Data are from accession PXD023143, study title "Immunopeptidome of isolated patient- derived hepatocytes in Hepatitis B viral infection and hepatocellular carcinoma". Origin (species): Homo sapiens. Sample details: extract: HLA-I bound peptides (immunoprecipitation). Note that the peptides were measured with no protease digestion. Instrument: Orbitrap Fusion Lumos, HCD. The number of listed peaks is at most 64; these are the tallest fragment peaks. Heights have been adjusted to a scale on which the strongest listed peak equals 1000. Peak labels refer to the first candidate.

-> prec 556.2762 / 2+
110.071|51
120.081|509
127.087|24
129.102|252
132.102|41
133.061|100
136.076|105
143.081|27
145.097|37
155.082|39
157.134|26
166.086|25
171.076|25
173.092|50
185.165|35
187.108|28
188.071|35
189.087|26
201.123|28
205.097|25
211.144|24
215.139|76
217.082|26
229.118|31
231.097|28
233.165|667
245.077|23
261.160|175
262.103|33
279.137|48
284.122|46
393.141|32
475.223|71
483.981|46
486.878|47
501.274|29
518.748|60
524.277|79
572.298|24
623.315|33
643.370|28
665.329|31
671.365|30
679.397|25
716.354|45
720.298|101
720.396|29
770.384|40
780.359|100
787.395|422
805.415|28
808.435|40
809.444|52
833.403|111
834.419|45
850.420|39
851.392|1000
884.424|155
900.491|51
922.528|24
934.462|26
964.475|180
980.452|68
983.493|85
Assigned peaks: {"y1": 132.10, "y2": 279.14, "y5": 665.33, "y6": 780.36, "y7": 851.39, "y8": 964.48, "b2": 261.16, "b8": 980.45, "y2-CH4SO": 215.14, "y6-CH4SO": 716.35, "y7-CH4SO": 787.40, "a2": 233.17, "precursor-CH4SO^2+": 524.28, "internal-TE": 231.10, "immonium F": 120.08}
Ranked matches:
1. FLADRTEM(ox)L [0.99]
Mods: oxidation on M8
Molecular formula: C48H78N12O16S
Calculated monoisotopic mass: 1110.5379 Da
Precursor mass error: -0.1 ppm
Share of listed intensity explained: 59%
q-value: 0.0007
From protein: ASNSD1 upstream open reading frame protein (ASDURF, L0R819)
Precursor neutral mass: 1110.538 Da
Order not fixed by the main ion series: R5-E7